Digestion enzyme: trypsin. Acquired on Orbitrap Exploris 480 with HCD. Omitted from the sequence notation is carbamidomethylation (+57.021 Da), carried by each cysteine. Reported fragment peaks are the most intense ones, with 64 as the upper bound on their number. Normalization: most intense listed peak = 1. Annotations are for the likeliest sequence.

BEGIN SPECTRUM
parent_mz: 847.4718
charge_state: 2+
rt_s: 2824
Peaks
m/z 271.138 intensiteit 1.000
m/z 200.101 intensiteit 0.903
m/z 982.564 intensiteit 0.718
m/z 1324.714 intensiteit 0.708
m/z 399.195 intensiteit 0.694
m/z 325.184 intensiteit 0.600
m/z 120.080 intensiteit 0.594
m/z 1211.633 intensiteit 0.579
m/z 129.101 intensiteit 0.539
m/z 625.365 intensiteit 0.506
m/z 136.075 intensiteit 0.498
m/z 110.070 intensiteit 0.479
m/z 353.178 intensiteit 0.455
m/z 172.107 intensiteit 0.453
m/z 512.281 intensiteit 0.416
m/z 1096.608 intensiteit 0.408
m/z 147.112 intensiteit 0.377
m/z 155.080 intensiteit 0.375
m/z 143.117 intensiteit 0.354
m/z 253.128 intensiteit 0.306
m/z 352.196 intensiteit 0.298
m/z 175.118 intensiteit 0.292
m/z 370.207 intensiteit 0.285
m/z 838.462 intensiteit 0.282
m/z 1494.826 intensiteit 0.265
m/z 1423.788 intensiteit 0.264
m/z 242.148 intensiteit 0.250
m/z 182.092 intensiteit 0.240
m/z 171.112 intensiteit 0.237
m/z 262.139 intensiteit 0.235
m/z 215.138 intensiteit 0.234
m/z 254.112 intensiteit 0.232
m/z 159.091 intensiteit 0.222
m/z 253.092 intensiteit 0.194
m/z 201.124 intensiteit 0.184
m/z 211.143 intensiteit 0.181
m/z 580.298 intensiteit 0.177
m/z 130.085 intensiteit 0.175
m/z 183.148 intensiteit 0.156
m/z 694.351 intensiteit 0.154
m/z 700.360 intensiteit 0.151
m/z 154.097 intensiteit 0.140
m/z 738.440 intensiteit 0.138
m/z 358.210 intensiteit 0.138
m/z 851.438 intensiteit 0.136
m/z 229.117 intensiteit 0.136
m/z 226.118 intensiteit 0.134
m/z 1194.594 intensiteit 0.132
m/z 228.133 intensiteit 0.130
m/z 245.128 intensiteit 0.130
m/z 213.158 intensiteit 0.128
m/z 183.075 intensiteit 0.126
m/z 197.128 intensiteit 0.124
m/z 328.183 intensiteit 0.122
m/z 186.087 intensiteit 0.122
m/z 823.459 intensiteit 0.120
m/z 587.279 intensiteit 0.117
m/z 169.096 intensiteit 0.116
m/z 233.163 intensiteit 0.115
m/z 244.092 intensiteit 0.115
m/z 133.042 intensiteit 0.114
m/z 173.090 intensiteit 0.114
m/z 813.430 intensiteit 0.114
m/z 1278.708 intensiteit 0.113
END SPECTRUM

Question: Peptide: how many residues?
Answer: Residues: 15.

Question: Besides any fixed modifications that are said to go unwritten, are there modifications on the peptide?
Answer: Modifications to report: none.

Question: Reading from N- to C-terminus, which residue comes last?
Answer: K, lysine.

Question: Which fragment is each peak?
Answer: imm. H at 110.070 | imm. F at 120.080 | y1-18 at 129.101 | y1-17 at 130.085 | int. AV-28 at 143.117 | y1 at 147.112 | int. AV at 171.112 | a2 at 172.107 | b2-18 at 182.092 | b2-17 at 183.075 | b2 at 200.101 | int. LD-28 at 201.124 | int. VL at 213.158 | int. LD at 229.117 | int. AAV at 242.148 | int. PF at 245.128 | int. HD at 253.092 | b3-18 at 253.128 | b3-17 at 254.112 | y2 at 262.139 | b3 at 271.138 | int. VLD at 328.183 | b4-18 at 352.196 | b4-17 at 353.178 | int. PFI at 358.210 | b4 at 370.207 | y3 at 399.195 | y4 at 512.281 | b6-18 at 580.298 | y5 at 625.365 | b7-18 at 694.351 | y6 at 738.440 | parent-18^2 at 838.462 | y8 at 982.564 | y9 at 1096.608 | y10-17 at 1194.594 | y10 at 1211.633 | b12-17 at 1278.708 | y11 at 1324.714 | y12 at 1423.788 | y13 at 1494.826

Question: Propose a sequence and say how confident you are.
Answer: QAAVLDNPFILLHDK
Posterior probability: 99%

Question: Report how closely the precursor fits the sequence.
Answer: +5.4 ppm, based on a calculated m/z of 847.4672.

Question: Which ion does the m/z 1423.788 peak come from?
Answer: The annotation at m/z 1423.788 is y12, which stands for the last 12 residues (VLDNPFILLHDK), charge 1+.

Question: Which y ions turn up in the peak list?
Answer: y1, y2, y3, y4, y5, y6, y8, y9, y10, y11, y12 and y13.